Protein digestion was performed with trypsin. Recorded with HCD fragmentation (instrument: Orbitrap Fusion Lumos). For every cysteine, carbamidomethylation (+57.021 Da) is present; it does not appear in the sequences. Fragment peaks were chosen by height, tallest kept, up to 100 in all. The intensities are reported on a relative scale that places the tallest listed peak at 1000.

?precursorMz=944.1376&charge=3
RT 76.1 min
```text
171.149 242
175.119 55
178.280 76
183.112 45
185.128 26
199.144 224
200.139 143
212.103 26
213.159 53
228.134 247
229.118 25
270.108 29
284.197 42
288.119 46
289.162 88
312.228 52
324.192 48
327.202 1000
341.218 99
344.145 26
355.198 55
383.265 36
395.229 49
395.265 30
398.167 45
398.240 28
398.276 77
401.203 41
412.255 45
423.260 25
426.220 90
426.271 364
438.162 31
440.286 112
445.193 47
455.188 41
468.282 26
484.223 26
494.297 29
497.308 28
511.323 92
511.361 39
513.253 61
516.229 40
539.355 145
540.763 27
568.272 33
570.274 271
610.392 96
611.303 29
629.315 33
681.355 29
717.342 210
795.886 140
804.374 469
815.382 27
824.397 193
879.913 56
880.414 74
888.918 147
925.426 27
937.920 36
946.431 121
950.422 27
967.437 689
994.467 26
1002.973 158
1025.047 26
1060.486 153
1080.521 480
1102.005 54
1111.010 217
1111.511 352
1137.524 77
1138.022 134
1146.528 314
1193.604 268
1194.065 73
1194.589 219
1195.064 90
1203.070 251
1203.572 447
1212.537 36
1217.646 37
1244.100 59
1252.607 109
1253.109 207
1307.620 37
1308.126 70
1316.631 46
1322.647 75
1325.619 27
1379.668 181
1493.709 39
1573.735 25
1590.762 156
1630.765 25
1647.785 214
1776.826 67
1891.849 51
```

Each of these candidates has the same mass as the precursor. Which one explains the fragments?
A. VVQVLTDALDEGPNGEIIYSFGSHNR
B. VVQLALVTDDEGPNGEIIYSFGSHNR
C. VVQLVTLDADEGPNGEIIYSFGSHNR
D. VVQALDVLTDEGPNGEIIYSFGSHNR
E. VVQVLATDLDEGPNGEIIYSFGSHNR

It's E: VVQVLATDLDEGPNGEIIYSFGSHNR.

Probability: 99%
Fragment annotation:
y1 175.12
y2 289.16
y3 426.22
y4 513.25
y5 570.27
y6 717.34
y7 804.37
y8 967.44
y8^2+ 484.22
y9 1080.52
y9^2+ 540.76
y10 1193.60
y11 1322.65
y12 1379.67
y13 1493.71
y14 1590.76
y14^2+ 795.89
y15 1647.79
y15^2+ 824.40
y16 1776.83
y16^2+ 888.92
y17 1891.85
y17^2+ 946.43
y18^2+ 1002.97
y19^2+ 1060.49
y20^2+ 1111.01
y21^2+ 1146.53
y22^2+ 1203.07
y23^2+ 1252.61
y24^2+ 1316.63
b2 199.14
b3 327.20
b4 426.27
b5 539.36
b6 610.39
y14-NH3 1573.74
y15-NH3 1630.77
y16-H2O^2+ 879.91
y17-NH3^2+ 937.92
y18-NH3^2+ 994.47
y20-H2O^2+ 1102.01
y21-H2O^2+ 1137.52
y21-NH3^2+ 1138.02
y22-H2O^2+ 1194.07
y23-NH3^2+ 1244.10
y24-H2O^2+ 1307.62
y24-NH3^2+ 1308.13
a2 171.15
a4 398.28
a5 511.36
internal LA 185.13
internal VQ-CO 200.14
internal PN 212.10
internal VL 213.16
internal VQ 228.13
internal DL 229.12
internal ATD-H2O 270.11
internal VLA 284.20
internal ATD 288.12
internal QVL 341.22
internal DLD 344.15
internal EGPN 398.17
internal LATD 401.20
internal QVLA 412.26
internal VQVL 440.29
internal TDLD 445.19
y16-H2O^2+ M+1 880.41
y20^2+ M+1 1111.51
y22^2+ M+1 1203.57
y23^2+ M+1 1253.11